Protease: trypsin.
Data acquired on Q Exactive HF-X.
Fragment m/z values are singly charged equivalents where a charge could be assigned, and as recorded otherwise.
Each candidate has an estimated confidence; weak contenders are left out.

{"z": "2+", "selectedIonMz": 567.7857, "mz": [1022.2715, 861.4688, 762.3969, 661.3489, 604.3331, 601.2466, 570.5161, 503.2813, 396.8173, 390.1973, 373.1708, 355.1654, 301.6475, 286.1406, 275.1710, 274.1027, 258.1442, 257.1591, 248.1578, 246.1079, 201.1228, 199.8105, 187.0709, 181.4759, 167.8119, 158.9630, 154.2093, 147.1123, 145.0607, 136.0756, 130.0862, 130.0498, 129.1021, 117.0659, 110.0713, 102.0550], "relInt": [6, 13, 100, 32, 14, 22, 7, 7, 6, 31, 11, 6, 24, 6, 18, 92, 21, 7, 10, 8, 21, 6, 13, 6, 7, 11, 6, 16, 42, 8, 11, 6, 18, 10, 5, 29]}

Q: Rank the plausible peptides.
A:
#1 SGEVTGTIDQK - almost certain

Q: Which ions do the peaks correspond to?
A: 102.06 [E immonium], 117.07 [a2], 129.10 [y1-H2O], 130.09 [y1-NH3], 145.06 [b2], 147.11 [y1], 187.07 [internal GE], 201.12 [internal VT], 246.11 [a3], 257.16 [y2-H2O], 258.14 [y2-NH3], 274.10 [b3], 275.17 [y2], 286.14 [internal GEV], 373.17 [b4], 390.20 [y3], 503.28 [y4], 604.33 [y5], 661.35 [y6], 762.40 [y7], 861.47 [y8]

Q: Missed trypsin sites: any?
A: No.

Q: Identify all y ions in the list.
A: y1, y2, y3, y4, y5, y6, y7 and y8.